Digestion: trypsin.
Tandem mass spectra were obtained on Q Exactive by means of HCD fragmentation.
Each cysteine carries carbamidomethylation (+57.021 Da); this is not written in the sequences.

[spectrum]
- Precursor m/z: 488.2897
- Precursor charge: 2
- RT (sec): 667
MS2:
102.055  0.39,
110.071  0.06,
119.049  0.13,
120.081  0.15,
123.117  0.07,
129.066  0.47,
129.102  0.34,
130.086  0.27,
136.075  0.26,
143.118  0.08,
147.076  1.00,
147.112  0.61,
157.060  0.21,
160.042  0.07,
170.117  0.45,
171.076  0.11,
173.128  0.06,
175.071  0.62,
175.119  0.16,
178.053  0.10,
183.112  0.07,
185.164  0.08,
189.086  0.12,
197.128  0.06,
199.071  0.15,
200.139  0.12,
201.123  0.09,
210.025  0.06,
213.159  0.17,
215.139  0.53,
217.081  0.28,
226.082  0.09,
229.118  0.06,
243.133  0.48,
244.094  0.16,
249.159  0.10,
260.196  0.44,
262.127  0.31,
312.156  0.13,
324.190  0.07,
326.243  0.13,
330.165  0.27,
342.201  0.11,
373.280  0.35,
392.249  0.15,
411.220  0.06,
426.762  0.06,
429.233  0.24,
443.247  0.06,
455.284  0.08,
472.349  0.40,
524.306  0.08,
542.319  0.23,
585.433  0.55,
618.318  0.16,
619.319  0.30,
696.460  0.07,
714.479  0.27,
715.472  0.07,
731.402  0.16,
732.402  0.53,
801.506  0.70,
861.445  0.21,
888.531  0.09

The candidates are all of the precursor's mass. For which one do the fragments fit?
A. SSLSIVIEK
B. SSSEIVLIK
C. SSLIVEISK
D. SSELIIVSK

Chosen: B (SSSEIVLIK). Matched b and y fragment ions: 4 for A, 9 for B, 4 for C and 4 for D.

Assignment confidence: 0.99
Peak assignments: 147.112 y1, 260.196 y2, 373.280 y3, 472.349 y4, 585.433 y5, 714.479 y6, 801.506 y7, 888.531 y8, 175.071 b2, 129.102 y1-H2O, 130.086 y1-NH3, 696.460 y6-H2O, 392.249 y7-H2O++, 157.060 b2-H2O, 244.094 b3-H2O, 147.076 a2, 185.164 internal IV-CO, 189.086 internal SE-CO, 199.071 internal SE-H2O, 213.159 internal IV, 215.139 internal EI-CO, 217.081 internal SE, 243.133 internal EI, 312.156 internal SEI-H2O, 324.190 internal EIV-H2O, 326.243 internal IVL, 330.165 internal SEI, 342.201 internal EIV, 429.233 internal SEIV, 455.284 internal EIVL, 102.055 immonium E